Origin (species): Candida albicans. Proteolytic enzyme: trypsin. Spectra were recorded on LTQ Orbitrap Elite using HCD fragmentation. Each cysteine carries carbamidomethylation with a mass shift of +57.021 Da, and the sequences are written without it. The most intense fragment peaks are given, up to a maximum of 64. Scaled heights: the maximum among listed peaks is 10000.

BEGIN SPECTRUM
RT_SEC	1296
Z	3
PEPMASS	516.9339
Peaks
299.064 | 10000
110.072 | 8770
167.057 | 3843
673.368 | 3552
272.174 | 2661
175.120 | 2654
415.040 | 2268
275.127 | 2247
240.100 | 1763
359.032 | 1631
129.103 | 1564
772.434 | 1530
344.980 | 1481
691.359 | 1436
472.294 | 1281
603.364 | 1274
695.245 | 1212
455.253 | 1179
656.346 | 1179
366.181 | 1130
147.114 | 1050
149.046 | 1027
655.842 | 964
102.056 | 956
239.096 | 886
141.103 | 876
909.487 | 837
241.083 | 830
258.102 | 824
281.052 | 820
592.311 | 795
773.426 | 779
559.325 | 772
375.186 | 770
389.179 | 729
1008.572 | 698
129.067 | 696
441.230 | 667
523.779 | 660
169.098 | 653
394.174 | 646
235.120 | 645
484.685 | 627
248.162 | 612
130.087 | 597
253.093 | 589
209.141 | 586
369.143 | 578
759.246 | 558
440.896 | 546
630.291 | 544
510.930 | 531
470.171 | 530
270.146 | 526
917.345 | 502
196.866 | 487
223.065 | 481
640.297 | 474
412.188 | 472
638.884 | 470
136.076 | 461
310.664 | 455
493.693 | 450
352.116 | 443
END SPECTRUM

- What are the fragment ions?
  imm(H): 110.072
y6: 673.368
y1: 175.120
y7: 772.434
y4: 472.294
y8++: 455.253
y6-NH3: 656.346
b3: 366.181
y8: 909.487
y10++: 592.311
y5: 559.325
b6++: 389.179
y11+++ isotope: 441.230
y9++: 523.779
y11+++: 440.896
parent-H2O+++: 510.930
b5: 640.297
internal HHH: 412.188

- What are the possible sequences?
  IDHHHHVNSPLSR
Posterior probability: 99%